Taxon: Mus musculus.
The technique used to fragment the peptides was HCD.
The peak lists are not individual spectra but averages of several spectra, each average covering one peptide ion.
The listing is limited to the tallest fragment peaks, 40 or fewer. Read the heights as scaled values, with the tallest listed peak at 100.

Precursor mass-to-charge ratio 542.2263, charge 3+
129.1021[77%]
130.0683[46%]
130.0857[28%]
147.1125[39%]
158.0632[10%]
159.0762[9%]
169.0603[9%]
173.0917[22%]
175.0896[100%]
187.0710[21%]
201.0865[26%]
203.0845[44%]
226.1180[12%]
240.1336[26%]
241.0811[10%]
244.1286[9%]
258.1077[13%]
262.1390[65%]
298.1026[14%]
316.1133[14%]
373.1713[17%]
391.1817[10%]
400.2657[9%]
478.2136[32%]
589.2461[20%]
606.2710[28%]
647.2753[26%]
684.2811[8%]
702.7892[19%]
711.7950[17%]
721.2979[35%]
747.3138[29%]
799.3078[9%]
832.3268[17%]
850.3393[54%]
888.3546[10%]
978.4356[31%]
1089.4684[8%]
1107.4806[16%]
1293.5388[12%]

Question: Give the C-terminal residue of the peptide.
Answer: K, that is, lysine.

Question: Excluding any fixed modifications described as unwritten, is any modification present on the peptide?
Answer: No.

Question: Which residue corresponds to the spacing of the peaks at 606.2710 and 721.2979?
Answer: The gap is 115.0269, which matches aspartate (D), residue mass 115.0269.

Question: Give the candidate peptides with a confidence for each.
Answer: MAEGEEKEDQSEDK
Certainty: 99%
Not ruled out: none

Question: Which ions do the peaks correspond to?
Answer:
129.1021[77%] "y1-H2O+"
130.0683[46%] "unassigned"
130.0857[28%] "y1-NH3+"
147.1125[39%] "y1+"
158.0632[10%] "unassigned"
159.0762[9%] "int. EG-CO"
169.0603[9%] "int. EG-H2O"
173.0917[22%] "int. AE-CO"
175.0896[100%] "a2+"
187.0710[21%] "int. EG"
201.0865[26%] "int. AE"
203.0845[44%] "b2+"
226.1180[12%] "unassigned"
240.1336[26%] "unassigned"
241.0811[10%] "unassigned"
244.1286[9%] "y2-H2O+"
258.1077[13%] "int. AEG"
262.1390[65%] "y2+"
298.1026[14%] "int. EGE-H2O"
316.1133[14%] "int. EGE"
373.1713[17%] "y3-H2O+"
391.1817[10%] "y3+"
400.2657[9%] "unassigned"
478.2136[32%] "y4+"
589.2461[20%] "y5-NH3+"
606.2710[28%] "y5+"
647.2753[26%] "y11++"
684.2811[8%] "unassigned"
702.7892[19%] "y12-H2O++"
711.7950[17%] "y12++"
721.2979[35%] "y6+"
747.3138[29%] "y13++"
799.3078[9%] "unassigned"
832.3268[17%] "y7-H2O+"
850.3393[54%] "y7+"
888.3546[10%] "unassigned"
978.4356[31%] "y8+"
1089.4684[8%] "y9-H2O+"
1107.4806[16%] "y9+"
1293.5388[12%] "y11+"

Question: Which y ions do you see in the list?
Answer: y1, y2, y3, y4, y5, y6, y7, y8, y9, y11, y12 and y13.